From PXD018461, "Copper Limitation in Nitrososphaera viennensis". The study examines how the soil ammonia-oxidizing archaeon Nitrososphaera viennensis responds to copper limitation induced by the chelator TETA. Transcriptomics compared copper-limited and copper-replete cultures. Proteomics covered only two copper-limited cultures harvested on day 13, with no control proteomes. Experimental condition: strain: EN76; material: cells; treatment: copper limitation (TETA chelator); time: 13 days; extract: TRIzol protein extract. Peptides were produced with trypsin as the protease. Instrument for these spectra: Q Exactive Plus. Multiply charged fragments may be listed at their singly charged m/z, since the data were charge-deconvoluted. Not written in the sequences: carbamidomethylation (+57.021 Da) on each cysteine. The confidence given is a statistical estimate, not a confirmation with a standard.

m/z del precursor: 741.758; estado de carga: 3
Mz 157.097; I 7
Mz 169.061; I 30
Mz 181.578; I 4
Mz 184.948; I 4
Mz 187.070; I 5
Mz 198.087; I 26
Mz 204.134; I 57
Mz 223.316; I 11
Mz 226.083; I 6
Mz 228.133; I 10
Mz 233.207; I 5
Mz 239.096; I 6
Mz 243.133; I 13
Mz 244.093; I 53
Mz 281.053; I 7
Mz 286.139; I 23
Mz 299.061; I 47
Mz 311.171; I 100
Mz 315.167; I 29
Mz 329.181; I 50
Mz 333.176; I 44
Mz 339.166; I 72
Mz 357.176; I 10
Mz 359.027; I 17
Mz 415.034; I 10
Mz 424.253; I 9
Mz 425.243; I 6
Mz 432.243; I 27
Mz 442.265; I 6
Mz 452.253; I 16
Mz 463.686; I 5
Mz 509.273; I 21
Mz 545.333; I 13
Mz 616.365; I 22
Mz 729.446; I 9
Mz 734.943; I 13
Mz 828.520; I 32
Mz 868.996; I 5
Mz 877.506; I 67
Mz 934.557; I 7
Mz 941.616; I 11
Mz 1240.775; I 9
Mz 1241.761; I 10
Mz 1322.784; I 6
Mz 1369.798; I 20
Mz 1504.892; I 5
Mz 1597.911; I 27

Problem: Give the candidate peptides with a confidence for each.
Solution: EGGLLGVEVEGNKIVLALVEGK (prob. 0.99)

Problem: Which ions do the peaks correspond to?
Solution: [(204.134, "y2"), (333.176, "y3"), (432.243, "y4"), (545.333, "y5"), (616.365, "y6"), (729.446, "y7"), (828.520, "y8"), (941.616, "y9"), (1240.775, "y12"), (1369.798, "y13"), (734.943, "y14(2+)"), (1597.911, "y15"), (877.506, "y17(2+)"), (187.070, "b2"), (244.093, "b3"), (357.176, "b4"), (315.167, "y3-18"), (868.996, "y17-17(2+)"), (169.061, "b2-18"), (226.083, "b3-18"), (339.166, "b4-18"), (452.253, "b5-18"), (509.273, "b6-18"), (329.181, "a4"), (157.097, "internal GV"), (228.133, "internal GGL"), (286.139, "internal GVE")]

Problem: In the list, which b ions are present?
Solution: b2, b3 and b4.

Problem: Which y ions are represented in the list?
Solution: y2, y3, y4, y5, y6, y7, y8, y9, y12, y13, y14, y15 and y17.

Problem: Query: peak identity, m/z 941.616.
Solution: m/z 941.616 corresponds to y9, i.e. the last 9 residues (IVLALVEGK), charge 1+.

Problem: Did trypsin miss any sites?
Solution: Number missed: 1, directly after K13.